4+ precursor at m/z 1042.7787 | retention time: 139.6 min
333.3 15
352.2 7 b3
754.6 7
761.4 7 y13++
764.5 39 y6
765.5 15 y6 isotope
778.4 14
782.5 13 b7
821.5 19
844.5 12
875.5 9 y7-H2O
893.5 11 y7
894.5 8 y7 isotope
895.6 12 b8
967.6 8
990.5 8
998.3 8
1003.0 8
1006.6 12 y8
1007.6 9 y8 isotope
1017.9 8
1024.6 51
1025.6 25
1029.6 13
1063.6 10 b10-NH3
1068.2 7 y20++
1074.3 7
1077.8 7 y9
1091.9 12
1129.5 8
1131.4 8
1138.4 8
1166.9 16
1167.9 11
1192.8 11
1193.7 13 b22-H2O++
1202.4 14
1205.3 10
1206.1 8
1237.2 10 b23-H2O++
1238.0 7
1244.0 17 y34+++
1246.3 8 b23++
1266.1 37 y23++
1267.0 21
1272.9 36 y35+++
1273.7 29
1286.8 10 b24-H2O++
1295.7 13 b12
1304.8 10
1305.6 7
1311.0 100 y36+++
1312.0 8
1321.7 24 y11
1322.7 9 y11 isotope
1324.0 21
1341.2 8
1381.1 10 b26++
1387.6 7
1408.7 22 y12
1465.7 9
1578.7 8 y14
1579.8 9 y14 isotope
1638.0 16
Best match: THLSDLDIANQSTLQPIK(cm)DIAASVGISEDALEPYGHYK - 65%; or something else - 35%
Precursor neutral mass: 4167.086 Da

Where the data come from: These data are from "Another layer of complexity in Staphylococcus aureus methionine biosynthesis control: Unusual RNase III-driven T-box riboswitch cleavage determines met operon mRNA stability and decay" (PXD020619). The analysed material came from Staphylococcus aureus subsp. aureus str. Newman. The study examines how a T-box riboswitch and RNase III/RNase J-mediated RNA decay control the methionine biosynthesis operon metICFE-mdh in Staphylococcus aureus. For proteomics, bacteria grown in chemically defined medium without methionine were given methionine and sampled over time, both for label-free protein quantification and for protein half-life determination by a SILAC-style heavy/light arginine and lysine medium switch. Protease: trypsin. Peptide fragmentation: CID. Fragments were measured at unit resolution, so match them within 0.5 m/z.